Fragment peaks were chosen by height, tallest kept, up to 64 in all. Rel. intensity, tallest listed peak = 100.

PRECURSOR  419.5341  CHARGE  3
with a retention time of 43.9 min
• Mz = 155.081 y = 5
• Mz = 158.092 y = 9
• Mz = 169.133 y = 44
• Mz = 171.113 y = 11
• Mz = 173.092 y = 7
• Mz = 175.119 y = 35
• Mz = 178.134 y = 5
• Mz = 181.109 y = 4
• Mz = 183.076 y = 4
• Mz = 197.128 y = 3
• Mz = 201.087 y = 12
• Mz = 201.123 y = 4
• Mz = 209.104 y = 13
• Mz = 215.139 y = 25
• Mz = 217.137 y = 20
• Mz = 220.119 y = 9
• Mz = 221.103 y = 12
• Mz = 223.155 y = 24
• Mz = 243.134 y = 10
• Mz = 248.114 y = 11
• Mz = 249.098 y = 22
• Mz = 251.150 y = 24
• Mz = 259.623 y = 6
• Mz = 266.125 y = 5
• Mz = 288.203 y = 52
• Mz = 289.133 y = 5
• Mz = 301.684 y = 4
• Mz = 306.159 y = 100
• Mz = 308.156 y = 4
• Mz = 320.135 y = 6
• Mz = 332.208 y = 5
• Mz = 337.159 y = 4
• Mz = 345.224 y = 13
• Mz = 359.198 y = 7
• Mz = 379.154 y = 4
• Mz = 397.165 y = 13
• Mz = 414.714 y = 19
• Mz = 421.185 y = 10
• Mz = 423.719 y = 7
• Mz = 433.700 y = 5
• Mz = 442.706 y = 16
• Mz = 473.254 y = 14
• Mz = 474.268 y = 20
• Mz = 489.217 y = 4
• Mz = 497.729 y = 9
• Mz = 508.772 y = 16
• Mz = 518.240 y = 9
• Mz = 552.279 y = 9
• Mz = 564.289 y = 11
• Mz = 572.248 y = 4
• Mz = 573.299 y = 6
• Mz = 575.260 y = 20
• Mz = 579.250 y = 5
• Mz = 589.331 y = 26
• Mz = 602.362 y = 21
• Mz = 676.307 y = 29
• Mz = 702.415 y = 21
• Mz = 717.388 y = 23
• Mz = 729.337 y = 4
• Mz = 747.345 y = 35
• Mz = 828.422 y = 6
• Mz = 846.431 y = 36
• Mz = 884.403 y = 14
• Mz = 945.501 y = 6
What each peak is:
y1 +R	175.12
y2 +M	306.16
y3 +D	421.19
y4 +P	518.24
y4++	259.62
y5 +G	575.26
y6 +T	676.31
y7 +A	747.35
y8 +H	884.40
y8++	442.71
y1-NH3	158.09
y2-NH3	289.13
y7-H2O	729.34
y8-H2O++	433.70
y9-H2O++	497.73
a2	217.14
int(QHA)	337.16
int(MQH)	397.17
Candidates:
  LMQHATGPDMR 99%
Theoretical neutral mass: 1255.5802 Da | Precursor mass error: +0.2 ppm | Backbone bonds with an ion: 8 of 10 | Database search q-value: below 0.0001 | From protein: Palmitoyl-protein thioesterase ABHD10, mitochondrial (SPO1285, Q5LTX5) | Protein positions: 206-216 | Observed mass: 1255.580 Da | Order not shown by the fragments: L1-Q3

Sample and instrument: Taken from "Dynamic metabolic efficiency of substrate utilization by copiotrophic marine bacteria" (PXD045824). Organisms in this study: Alteromonas macleodii and Ruegeria pomeroyi DSS-3. The sample: strain: DSS-3; material: cells; medium: acetate. enzyme=trypsin. Run on Orbitrap Fusion.